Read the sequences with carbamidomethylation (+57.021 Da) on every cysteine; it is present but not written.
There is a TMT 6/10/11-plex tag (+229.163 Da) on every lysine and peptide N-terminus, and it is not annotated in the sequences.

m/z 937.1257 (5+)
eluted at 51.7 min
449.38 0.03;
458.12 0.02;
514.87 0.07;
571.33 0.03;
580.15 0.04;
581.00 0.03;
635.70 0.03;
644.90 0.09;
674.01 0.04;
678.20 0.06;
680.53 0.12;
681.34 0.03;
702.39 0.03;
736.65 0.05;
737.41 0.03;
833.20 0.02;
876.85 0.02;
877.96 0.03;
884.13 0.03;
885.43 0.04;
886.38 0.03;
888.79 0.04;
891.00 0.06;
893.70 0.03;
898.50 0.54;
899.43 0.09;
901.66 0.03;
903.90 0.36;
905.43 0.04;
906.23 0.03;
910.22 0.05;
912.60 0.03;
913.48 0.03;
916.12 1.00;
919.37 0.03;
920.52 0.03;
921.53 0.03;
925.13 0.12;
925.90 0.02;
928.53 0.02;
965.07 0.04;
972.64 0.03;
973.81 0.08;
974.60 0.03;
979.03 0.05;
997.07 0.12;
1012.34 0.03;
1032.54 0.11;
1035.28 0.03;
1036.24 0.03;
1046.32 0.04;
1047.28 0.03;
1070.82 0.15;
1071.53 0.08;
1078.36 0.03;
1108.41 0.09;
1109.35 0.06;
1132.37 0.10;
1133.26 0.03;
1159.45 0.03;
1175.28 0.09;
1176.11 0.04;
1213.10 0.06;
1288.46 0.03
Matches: no confident match

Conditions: The sample comes from Homo sapiens. Conditions of this sample: material: cultured cells (cell lysate); medium: RPMI with 10% FBS. Proteins were digested with trypsin. These are CID spectra acquired on Orbitrap Fusion Lumos. Fragment m/z values are accurate only to about 0.5.